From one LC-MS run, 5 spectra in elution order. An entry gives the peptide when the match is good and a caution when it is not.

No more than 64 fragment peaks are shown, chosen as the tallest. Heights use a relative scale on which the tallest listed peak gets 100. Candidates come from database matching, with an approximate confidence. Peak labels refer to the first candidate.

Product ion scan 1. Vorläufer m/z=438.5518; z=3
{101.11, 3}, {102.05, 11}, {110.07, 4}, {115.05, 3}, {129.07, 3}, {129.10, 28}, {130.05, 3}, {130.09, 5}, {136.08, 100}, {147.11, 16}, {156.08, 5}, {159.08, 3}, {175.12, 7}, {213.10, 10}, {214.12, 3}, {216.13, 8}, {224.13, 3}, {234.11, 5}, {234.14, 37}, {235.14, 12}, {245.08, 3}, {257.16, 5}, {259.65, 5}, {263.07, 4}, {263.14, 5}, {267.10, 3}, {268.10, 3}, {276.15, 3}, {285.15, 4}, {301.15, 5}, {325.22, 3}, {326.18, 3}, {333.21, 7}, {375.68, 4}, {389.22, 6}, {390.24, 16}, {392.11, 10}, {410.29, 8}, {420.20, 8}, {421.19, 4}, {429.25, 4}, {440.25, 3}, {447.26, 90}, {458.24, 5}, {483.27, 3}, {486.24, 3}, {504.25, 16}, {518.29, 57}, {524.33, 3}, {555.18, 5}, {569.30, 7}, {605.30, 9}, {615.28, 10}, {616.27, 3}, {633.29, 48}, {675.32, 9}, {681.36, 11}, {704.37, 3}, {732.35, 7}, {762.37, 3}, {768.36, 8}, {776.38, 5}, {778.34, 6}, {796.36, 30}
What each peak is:
mz,ion
101.11,a_1
102.05,E immonium
115.05,GG internal
129.07,AG internal
129.10,y_1-H2O
130.09,y_1-NH3
136.08,Y immonium
147.11,y_1
214.12,GGV internal
216.13,y_2-H2O
224.13,y_5++
234.14,y_2
245.08,DE internal
259.65,y_6++
263.07,M[Oxidation]D internal
285.15,AGGV internal
301.15,GGVS internal
325.22,b_3-CH4SO
333.21,y_3
389.22,b_3
390.24,y_4
392.11,M[Oxidation]DE internal
429.25,y_5-H2O
440.25,b_4-CH4SO
447.26,y_5
486.24,b_4-H2O
504.25,b_4
518.29,y_6
555.18,M[Oxidation]DEY internal
569.30,b_5-CH4SO
605.30,a_5
615.28,b_5-H2O
616.27,b_5-NH3
633.29,b_5
681.36,y_7
732.35,b_6-CH4SO
768.36,a_6
778.34,b_6-H2O
796.36,b_6
Proposed sequence: KIM[Oxidation]DEYAGGVSK
Estimated confidence: 99%
Runners-up: none in contention
Observed mass: 1312.634 Da | Residues whose order the peaks leave open: K1-M3

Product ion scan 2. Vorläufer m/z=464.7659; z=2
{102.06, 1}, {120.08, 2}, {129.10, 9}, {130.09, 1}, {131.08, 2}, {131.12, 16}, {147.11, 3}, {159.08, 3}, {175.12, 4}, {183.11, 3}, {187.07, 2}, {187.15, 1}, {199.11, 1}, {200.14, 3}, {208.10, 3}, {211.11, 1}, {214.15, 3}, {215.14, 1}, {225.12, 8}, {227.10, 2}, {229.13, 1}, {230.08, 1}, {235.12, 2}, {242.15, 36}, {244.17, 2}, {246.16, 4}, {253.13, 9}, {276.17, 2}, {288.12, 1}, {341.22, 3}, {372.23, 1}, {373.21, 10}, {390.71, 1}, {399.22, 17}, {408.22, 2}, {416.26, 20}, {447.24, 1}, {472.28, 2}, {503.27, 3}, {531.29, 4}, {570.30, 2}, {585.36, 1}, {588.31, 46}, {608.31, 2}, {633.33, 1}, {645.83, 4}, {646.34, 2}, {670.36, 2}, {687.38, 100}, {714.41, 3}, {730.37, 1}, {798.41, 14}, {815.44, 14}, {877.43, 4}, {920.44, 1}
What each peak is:
mz,ion
175.12,y_1
214.15,a_2
225.12,b_2-NH3
229.13,y_2-NH3
230.08,GDG internal
242.15,b_2
246.16,y_2
341.22,b_3
399.22,y_8-H2O++
408.22,y_8++
416.26,y_4
531.29,y_5
588.31,y_6
670.36,y_7-NH3
687.38,y_7
798.41,y_8-NH3
815.44,y_8
Proposed sequence: IQVGDGIAR
Estimated confidence: 99%
Runners-up: none in contention
Observed mass: 927.517 Da | Residues whose order the peaks leave open: G6-I7

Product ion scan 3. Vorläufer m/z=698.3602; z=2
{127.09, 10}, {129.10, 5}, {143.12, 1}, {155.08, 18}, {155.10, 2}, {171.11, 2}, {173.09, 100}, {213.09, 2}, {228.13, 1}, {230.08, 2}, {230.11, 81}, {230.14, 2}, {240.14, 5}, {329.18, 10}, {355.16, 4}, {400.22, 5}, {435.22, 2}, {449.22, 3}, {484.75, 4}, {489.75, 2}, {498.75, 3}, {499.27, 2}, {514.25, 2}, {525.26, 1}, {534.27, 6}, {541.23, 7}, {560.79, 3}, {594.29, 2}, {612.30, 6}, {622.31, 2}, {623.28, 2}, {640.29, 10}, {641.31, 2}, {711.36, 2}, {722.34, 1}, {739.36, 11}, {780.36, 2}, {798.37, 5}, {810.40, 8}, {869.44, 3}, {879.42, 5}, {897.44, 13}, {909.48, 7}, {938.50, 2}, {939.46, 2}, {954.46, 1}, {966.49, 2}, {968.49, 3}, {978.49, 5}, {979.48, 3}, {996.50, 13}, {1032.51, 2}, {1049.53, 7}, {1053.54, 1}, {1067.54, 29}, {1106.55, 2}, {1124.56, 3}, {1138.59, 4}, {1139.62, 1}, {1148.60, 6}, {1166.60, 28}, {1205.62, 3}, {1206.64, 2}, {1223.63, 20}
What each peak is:
mz,ion
143.12,VA-CO internal
155.08,y_2-H2O
171.11,VA internal
173.09,y_2
228.13,AVG internal
230.11,y_3
240.14,b_2-H2O
329.18,y_4
355.16,PQE internal
400.22,y_5
449.22,b_8++
489.75,b_9-H2O++
498.75,b_9++
525.26,b_10-H2O++
534.27,b_10++
541.23,PQEGE internal
594.29,b_5-H2O
612.30,b_5
640.29,PQEGEV internal
780.36,b_7-H2O
798.37,b_7
869.44,a_8
879.42,b_8-H2O
897.44,b_8
978.49,b_9-H2O
979.48,b_9-NH3
996.50,b_9
1049.53,b_10-H2O
1067.54,b_10
1138.59,y_12
1148.60,b_11-H2O
1166.60,b_11
1205.62,b_12-H2O
1223.63,b_12
Proposed sequence: EKPQEGEVVAVGPG
Estimated confidence: 99%
Runners-up: none in contention
Observed mass: 1394.706 Da | Residues whose order the peaks leave open: E1-K2, P3-E5, G6-E7, P13-G14

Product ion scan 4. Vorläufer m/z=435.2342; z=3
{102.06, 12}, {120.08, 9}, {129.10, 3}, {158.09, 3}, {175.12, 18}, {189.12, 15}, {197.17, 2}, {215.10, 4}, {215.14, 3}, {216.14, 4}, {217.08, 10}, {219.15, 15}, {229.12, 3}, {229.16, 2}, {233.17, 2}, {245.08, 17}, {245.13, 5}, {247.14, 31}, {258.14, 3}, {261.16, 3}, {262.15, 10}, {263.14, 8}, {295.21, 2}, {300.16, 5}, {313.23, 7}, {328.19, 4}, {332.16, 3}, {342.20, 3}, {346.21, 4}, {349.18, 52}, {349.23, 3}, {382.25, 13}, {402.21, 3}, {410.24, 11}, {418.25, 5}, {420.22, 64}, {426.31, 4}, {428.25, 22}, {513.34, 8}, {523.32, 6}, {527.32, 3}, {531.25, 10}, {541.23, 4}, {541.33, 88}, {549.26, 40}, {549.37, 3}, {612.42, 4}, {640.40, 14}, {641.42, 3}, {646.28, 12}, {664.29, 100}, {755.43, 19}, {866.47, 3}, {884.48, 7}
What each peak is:
mz,ion
102.06,E immonium
158.09,y_1-NH3
175.12,y_1
215.10,VD internal
217.08,DE-CO internal
229.12,ID internal
245.08,DE internal
245.13,y_2-NH3
262.15,y_2
295.21,b_3-H2O
300.16,AID internal
313.23,b_3
328.19,DLV internal
332.16,y_3-NH3
342.20,IDL internal
349.18,y_3
402.21,y_4-H2O
410.24,b_4-H2O
420.22,y_4
428.25,b_4
513.34,a_5
523.32,b_5-H2O
531.25,y_5-H2O
541.33,b_5
549.26,y_5
640.40,b_6
646.28,y_6-H2O
664.29,y_6
755.43,b_7
866.47,b_8-H2O
884.48,b_8
Proposed sequence: KAIDLVDEASSR
Estimated confidence: 99%
Runners-up: none in contention
Observed mass: 1302.681 Da | Residues whose order the peaks leave open: K1-I3

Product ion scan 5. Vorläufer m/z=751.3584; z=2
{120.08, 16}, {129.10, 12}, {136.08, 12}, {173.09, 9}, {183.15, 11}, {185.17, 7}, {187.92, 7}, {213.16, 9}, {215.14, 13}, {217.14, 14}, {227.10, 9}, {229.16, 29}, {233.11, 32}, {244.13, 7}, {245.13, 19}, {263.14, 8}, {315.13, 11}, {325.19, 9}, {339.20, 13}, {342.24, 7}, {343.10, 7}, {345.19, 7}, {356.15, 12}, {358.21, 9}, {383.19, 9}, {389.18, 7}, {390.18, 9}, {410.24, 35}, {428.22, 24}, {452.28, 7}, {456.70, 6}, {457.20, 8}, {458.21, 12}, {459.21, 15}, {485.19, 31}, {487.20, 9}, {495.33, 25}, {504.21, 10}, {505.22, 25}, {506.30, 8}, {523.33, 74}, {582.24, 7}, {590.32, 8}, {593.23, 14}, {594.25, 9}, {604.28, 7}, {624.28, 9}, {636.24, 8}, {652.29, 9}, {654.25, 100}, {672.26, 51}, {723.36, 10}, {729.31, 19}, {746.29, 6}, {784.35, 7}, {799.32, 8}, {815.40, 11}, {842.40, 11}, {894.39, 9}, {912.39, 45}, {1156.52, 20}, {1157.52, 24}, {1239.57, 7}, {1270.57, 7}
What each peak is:
mz,ion
120.08,F immonium
233.11,y_2
315.13,b_3
428.22,b_4
590.32,y_5
894.39,b_8-H2O
912.39,b_8
1156.52,b_10
1157.52,b_10 M+1
Proposed sequence: QEGIPEEEPFIVD
Estimated confidence: 65%
Runners-up: anything else - 35%
Observed mass: 1500.702 Da

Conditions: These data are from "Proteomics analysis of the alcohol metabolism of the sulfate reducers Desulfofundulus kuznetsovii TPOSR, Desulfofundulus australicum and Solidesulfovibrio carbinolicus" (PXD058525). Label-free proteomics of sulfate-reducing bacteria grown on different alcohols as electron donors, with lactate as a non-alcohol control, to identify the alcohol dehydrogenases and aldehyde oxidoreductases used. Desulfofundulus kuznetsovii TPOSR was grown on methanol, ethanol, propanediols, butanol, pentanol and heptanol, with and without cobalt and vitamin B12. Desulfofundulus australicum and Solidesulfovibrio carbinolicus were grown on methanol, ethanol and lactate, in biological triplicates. Conditions of this sample: organism: Desulfofundulus kuznetsovii; strain: TPOSR; material: cells; genotype: wild type; treatment: electron donor: butanol; dose: 5 mM; medium: sulfate basal medium with cobalt and vitamin B12; time: mid-exponential phase; setting: 55 °C. Enzymatic digestion was performed using trypsin. Mass spectrometer Orbitrap Exploris 480, fragmentation HCD.